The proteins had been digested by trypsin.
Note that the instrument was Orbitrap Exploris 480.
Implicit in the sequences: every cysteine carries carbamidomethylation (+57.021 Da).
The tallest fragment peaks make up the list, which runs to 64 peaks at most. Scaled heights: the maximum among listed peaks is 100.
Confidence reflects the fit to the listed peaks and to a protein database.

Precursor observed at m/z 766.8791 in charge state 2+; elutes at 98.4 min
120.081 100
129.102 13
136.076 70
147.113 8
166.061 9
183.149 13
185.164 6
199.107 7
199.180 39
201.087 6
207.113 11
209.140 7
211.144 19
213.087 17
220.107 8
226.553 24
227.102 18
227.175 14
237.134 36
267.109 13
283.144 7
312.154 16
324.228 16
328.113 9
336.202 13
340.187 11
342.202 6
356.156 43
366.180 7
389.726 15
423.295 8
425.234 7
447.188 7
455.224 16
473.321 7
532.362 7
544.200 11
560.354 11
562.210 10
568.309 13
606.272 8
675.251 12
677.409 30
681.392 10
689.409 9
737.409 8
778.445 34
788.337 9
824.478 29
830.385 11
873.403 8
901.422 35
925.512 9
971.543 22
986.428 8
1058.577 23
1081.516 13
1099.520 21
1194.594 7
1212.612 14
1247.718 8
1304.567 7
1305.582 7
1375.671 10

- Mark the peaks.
  120.081 imm. F, 677.409 y6, 824.478 y7, 1058.577 y9, 971.543 y8, 213.087 a2, 129.102 y1-H2O, 544.200 b5-H2O, 562.210 b5, 328.113 b3, 147.113 y1, 473.321 y4

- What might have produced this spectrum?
  [-17.0265]-QESFSFFGFGIRK
Confidence: 0.99